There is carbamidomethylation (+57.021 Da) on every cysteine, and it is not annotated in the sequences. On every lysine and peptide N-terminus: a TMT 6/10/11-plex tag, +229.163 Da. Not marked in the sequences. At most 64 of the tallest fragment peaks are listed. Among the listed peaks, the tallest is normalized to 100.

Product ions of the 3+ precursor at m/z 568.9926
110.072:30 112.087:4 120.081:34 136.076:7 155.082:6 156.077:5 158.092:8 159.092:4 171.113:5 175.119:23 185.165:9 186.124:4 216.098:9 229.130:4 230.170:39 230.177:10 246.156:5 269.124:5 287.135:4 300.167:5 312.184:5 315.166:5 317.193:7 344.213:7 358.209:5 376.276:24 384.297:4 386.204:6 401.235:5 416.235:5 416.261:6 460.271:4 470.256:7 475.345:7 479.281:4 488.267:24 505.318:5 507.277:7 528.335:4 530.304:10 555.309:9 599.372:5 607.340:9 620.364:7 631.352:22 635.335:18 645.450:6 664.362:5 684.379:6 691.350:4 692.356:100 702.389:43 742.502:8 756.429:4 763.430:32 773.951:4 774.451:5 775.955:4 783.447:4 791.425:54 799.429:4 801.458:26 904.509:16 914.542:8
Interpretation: NGSFGVLVATNVAAR
How sure: 0.99
Chemical formula: C72[13C]4H126N21[15N]O22
Calculated monoisotopic mass: 1703.9522 Da
Mass error: +2.2 ppm
Share of listed intensity explained: 74%
Protein's organism: Homo sapiens
Neutral mass: 1703.956 Da
Residues whose order the peaks leave open: none
Peak assignments:
ion	m/z
imm. R-NH3	112.087
imm. F	120.081
y1-NH3	158.092
internal-VA	171.113
y1	175.119
internal-TN	216.098
y2-NH3	229.130
cleaved tag	230.170
y2	246.156
internal-ATN-H2O	269.124
internal-ATN	287.135
y3-NH3	300.167
internal-TNV	315.166
y3	317.193
b1	344.213
internal-VATN	386.204
b2	401.235
y4	416.261
a3	460.271
b3-H2O	470.256
b3	488.267
y5	530.304
a4	607.340
y6	631.352
b4	635.335
a5	664.362
y7-H2O	684.379
b5	692.356
y7	702.389
a6	763.430
y8-H2O	783.447
b6	791.425
y8	801.458
b7	904.509
y9	914.542

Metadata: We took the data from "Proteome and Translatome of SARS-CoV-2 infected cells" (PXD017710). The sample originates from Homo sapiens. Sample details: run type: fraction series; material: cells; fraction: 7. The digesting enzyme was trypsin. Mass spectrometer: Q Exactive HF. Fragmentation method: HCD.